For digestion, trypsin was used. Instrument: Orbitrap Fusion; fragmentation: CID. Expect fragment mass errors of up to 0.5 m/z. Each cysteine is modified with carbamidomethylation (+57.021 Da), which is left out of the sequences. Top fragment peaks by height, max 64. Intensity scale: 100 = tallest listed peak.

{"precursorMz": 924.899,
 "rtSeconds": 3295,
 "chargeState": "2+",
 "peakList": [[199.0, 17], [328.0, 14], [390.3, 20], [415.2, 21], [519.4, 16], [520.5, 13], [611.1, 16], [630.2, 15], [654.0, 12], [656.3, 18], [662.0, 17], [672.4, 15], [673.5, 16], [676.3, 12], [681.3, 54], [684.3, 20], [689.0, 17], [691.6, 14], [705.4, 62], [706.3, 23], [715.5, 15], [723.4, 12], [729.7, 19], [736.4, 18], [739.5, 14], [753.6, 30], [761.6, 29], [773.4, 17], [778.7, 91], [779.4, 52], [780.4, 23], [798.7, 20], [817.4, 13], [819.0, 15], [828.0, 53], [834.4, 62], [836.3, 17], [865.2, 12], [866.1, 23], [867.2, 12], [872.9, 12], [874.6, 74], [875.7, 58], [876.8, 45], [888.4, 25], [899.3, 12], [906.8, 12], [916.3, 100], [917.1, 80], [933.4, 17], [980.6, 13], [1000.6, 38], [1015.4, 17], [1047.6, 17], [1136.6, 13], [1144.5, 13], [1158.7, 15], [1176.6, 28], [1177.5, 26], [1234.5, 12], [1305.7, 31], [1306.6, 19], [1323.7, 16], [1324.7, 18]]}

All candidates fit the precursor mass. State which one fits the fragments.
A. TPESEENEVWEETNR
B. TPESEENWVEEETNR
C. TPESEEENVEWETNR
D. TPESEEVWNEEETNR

Candidate C.

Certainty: very high
Annotation: b2 199.0 | y3 390.3 | b4 415.2 | y4 519.4 | b6 673.5 | y5 705.4 | y5 isotope 706.3 | y12^2+ 761.6 | y6-17 817.4 | y6 834.4 | y14^2+ 874.6 | a8 888.4 | b8-17 899.3 | y7 933.4 | b9 1015.4 | y8 1047.6 | b10 1144.5 | y9 1176.6 | y9 isotope 1177.5 | y10 1305.7 | y10 isotope 1306.6